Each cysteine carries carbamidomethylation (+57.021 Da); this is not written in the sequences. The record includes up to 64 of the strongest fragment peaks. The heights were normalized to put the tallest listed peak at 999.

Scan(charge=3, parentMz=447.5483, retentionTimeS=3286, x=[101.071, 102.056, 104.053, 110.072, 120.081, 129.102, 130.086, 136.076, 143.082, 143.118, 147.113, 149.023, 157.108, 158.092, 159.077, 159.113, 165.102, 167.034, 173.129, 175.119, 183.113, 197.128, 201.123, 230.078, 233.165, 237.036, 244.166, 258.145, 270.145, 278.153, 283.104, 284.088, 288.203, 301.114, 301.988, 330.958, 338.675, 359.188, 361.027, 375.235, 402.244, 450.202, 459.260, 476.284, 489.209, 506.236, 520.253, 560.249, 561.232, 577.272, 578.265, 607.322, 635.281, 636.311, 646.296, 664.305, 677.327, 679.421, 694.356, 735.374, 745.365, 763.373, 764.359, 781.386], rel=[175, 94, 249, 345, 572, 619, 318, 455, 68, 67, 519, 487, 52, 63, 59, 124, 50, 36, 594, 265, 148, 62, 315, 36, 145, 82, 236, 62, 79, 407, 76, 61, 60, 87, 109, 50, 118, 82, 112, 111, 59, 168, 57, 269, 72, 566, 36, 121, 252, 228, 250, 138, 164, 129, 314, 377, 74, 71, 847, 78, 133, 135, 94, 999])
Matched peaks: 147.113 = y(1) +K, 278.153 = y(2) +M, 450.202 = y(4) +GD, 578.265 = y(5) +Q, 677.327 = y(6) +V, 764.359 = y(7) +S, 506.236 = b(4), 577.272 = b(5) +A, 664.305 = b(6) +S, 763.373 = b(7) +V, 129.102 = y(1)-H2O, 130.086 = y(1)-NH3, 561.232 = y(5)-NH3, 489.209 = b(4)-NH3, 560.249 = b(5)-NH3, 646.296 = b(6)-H2O, 745.365 = b(7)-H2O, 636.311 = a(6), 735.374 = a(7), 258.145 = internal-ASV, 301.114 = internal-QGD, 101.071 = immonium Q, 104.053 = immonium M, 120.081 = immonium F
Best candidate: RFSDASVQGDMK 0.99
Modified residues: none
Molecular formula: C55H89N17O20S
Mass error: +3.0 ppm
Bond coverage: 7 of 11
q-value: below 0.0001
From protein: Uncharacterized protein (LOC100812707, A0A0R4J4D6)
Position in protein: 80-91
Taxon: Glycine max
Observed mass: 1339.623 Da
Residues the ladder does not order: R1-D4, G9-D10
Probably mixed in: ISSMTSIR (2+, m/z 447.74): 175.119 = y(1), 201.123 = b(2), 288.203 = y(2), 375.235 = y(3), 476.284 = y(4), 607.322 = y(5), 694.356 = y(6), 781.386 = y(7)

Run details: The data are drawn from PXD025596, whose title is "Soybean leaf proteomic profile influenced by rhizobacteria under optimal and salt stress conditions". Source species: Glycine max. Soybean seeds were inoculated with the rhizobacteria Rhizobium sp. SL42, Hydrogenophaga sp. SL48, or both, with or without Bradyrhizobium japonicum, and grown under optimal or 150 mM NaCl conditions. Leaf proteomes were compared between inoculated and control plants to study growth promotion and salt stress responses. Conditions of this sample: material: leaf; setting: growth chamber, vermiculite; time: 28 days after planting. Digested with trypsin. Spectra were acquired on Q Exactive HF.